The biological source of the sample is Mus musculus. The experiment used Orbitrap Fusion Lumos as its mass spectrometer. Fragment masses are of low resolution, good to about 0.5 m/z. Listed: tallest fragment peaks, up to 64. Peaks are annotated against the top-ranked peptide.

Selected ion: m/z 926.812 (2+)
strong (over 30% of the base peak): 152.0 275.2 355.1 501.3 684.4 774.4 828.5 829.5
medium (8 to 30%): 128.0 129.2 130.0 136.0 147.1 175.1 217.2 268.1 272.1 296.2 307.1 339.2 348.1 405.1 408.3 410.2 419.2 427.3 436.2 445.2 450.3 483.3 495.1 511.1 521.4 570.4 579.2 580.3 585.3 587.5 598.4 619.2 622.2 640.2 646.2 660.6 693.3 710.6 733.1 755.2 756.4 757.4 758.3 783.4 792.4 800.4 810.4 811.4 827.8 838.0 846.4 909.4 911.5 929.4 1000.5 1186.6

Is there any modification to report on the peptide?
Yes, this peptide carries phosphorylation on S4 and phosphorylation on S10.

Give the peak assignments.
{"y1-H2O": 129.2, "y1": 147.1, "y2": 275.2, "b4-H2O": 436.2, "y4-H2O": 483.3, "y4": 501.3, "b7": 755.2, "y7-H3PO4": 800.4, "y8-H3PO4": 929.4, "y9-H3PO4": 1000.5, "y11-H3PO4": 1186.6}

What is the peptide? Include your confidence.
GNDS(ph)DGEAES(ph)DDPEKK (99%)

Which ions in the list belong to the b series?
b7.

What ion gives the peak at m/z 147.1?
That peak, m/z 147.1, is y1: the last residue (K), charge 1+.

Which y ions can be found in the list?
y1, y2 and y4.

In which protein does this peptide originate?
Vacuolar protein sorting-associated protein 4B (Vps4b, P46467), residues 99 to 114.